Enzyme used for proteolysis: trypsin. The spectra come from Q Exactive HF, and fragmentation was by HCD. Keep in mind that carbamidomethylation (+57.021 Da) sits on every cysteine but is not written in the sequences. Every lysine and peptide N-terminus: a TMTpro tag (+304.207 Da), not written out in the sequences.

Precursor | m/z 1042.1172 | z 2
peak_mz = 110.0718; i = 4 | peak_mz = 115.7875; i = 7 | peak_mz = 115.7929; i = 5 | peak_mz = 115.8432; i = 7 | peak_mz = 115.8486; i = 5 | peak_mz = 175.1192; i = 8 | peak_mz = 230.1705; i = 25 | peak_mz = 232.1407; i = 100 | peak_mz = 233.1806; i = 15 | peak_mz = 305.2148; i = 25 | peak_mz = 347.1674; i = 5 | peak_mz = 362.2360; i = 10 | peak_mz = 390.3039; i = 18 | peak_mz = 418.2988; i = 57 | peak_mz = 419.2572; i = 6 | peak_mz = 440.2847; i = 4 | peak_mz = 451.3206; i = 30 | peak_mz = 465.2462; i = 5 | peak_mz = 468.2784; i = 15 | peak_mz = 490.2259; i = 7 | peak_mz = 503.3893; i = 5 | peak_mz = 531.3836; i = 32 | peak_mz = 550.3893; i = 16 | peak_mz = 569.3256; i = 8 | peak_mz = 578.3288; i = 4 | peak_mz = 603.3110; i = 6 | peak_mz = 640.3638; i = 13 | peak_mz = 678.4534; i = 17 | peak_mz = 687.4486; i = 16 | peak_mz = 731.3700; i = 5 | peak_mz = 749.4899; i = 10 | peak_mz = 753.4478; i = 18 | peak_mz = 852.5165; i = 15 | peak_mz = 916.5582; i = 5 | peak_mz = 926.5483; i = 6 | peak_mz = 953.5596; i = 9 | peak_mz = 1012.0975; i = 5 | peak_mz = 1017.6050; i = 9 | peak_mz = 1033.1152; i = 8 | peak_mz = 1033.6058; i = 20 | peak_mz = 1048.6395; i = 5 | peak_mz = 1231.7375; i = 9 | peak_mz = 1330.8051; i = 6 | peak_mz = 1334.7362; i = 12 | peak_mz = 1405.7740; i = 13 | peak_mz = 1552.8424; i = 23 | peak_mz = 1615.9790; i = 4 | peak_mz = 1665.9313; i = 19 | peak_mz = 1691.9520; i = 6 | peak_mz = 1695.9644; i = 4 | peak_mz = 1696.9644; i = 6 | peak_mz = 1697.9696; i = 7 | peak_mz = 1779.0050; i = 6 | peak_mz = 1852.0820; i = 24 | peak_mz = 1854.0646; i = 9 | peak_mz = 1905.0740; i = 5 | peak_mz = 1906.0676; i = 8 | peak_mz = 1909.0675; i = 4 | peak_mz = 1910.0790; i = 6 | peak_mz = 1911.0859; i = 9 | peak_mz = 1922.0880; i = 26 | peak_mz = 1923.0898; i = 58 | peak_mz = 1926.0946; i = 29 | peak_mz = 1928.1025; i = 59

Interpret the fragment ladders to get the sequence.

The precursor, m/z 1042.1172 with charge state 2+, has neutral mass 2082.220 Da.

The y ladder begins at 19.018 (water plus a proton) and is read from the C-terminus:
y1 451.3206: +432.3028 = K(+304.21)
y2 550.3893: +99.0687 = V
y3 687.4486: +137.0593 = H
y5 916.5582: +229.1096 = a gap (could be Q + T, in either order)
y6 1017.6050: +101.0468 = T
y8 1231.7375: +214.1325 = a gap (could be L/I + T, in either order)
y9 1330.8051: +99.0676 = V
y ion 1615.9790: +285.1739 = a gap (residues unknown)
Last y ion to whole peptide (MH+): 467.25 = Y with the terminal +304.21

Reading from the N-terminal end, the b series starts at a proton (1.007):
b1 468.2784: +467.2711 = Y with the terminal +304.21
b2 569.3256: +101.0472 = T
b3 640.3638: +71.0382 = A
b4 753.4478: +113.0840 = L/I
b5 852.5165: +99.0687 = V
b6 953.5596: +101.0431 = T

b 953.5596 plus y 1017.6050 differs from the neutral mass plus two protons by 113.07 = L/I

Result: YTALVTLT{229.1096}HVK, incomplete where a mass is shown. Any L could be I.

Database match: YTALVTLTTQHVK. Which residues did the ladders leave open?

TQ weighs 229.106, for the gap of 229.1096.
The peptide's calculated mass is 2082.233 Da.

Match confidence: highly likely, 90%
Fragment annotation: 451.3206 = y1, 305.2148 = whole tag, 1033.6058 = prec-NH3^2, 753.4478 = b4, 687.4486 = y3, 550.3893 = y2, 852.5165 = b5, 468.2784 = b1, 640.3638 = b3, 1017.6050 = y6, 953.5596 = b6, 1231.7375 = y8, 1033.1152 = prec-H2O^2, 569.3256 = b2, 1330.8051 = y9, 916.5582 = y5, 1048.6395 = b7-H2O, 440.2847 = a1, 110.0718 = imm(H), 1615.9790 = y12